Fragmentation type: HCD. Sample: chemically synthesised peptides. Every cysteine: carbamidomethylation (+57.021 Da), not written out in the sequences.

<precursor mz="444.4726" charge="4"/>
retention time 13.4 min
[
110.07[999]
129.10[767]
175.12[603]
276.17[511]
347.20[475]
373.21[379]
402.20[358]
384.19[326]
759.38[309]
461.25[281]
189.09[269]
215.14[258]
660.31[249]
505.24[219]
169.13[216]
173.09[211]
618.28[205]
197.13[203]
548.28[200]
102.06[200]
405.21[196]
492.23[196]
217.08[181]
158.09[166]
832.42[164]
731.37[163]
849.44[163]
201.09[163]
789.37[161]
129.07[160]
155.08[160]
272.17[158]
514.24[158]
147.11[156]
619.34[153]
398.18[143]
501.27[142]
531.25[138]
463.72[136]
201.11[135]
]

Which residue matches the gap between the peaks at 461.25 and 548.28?
The spacing comes out at 87.03. That corresponds to serine (S), residue mass 87.03.

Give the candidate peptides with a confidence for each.
KADSVSSNHTLSSNATR (prob. 99%)

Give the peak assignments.
110.07 immonium H, 155.08 AT-H2O internal, 158.09 y1-NH3, 173.09 AT internal, 175.12 y1, 197.13 TL-H2O internal, 215.14 TL internal, 276.17 y2, 347.20 y3, 384.19 b4-H2O, 402.20 b4, 461.25 y4, 463.72 b9²⁺, 501.27 b5, 505.24 b10-H2O²⁺, 514.24 b10²⁺, 531.25 y5-NH3, 548.28 y5, 618.28 y6-NH3, 731.37 y7-NH3, 789.37 b8, 832.42 y8-NH3, 849.44 y8

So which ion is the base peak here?
The peak at m/z 110.07 is the ion immonium H, which here means the immonium ion of histidine.

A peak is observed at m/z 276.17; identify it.
The peak at m/z 276.17 is y2: the last 2 residues (TR), charge 1+.